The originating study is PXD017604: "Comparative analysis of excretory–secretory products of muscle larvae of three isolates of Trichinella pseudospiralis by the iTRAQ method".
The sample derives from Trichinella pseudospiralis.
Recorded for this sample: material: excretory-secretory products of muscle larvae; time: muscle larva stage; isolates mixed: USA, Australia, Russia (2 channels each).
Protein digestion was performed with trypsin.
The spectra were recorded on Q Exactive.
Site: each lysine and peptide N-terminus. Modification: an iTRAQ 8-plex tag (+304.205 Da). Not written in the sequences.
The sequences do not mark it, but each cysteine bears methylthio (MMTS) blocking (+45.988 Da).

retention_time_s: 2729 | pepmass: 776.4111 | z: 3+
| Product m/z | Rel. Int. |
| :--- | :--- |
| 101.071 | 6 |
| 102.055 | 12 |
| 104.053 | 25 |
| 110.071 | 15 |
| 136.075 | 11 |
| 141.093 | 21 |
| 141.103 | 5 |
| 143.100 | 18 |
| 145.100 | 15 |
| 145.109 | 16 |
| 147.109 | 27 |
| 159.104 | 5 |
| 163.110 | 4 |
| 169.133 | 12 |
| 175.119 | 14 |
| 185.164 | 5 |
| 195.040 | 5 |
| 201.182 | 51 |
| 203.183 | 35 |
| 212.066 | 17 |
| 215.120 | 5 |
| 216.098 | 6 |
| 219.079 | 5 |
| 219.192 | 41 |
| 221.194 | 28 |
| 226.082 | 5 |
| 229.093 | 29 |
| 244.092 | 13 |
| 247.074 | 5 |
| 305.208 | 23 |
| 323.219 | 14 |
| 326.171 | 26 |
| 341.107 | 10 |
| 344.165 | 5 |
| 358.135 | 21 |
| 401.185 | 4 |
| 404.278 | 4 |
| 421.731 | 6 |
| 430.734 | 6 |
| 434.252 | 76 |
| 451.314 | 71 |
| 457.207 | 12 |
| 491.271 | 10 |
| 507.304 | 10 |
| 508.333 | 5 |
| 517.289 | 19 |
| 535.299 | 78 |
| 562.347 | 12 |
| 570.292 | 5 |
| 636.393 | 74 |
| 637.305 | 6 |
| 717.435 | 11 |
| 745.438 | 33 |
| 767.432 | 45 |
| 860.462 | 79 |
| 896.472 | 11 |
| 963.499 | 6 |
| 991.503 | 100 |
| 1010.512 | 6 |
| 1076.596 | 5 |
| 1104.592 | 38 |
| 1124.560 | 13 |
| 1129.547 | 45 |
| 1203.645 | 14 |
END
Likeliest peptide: ETPLDMIVNNEMGQK
Probability: 99%
Other candidates: none
Mods: only the fixed ones
Calculated mass: 2326.2122 Da
Share of listed intensity explained: 65%
Cleavages seen: 12 of 14
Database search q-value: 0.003
Specificity: one end was not made by the enzyme
Fragment assignments: 101.07 immonium Q | 102.06 immonium E | 104.05 immonium M | 216.10 int(NE-CO) | 219.08 int(DM-CO) | 226.08 int(NE-H2O) | 229.09 int(NN) | 244.09 int(NE) | 247.07 int(DM) | 305.21 cleaved tag | 326.17 int(PLD) | 358.14 int(NNE) | 434.25 b1+ | 451.31 y1+ | 457.21 int(PLDM) | 507.30 a2+ | 517.29 b2-H2O+ | 535.30 b2+ | 562.35 y2-NH3+ | 570.29 int(PLDMI) | 636.39 y3+ | 717.44 a4+ | 745.44 b4+ | 767.43 y4+ | 860.46 b5+ | 896.47 y5+ | 963.50 a6+ | 991.50 b6+ | 1010.51 y6+ | 1104.59 b7+ | 1124.56 y7+ | 1203.65 b8+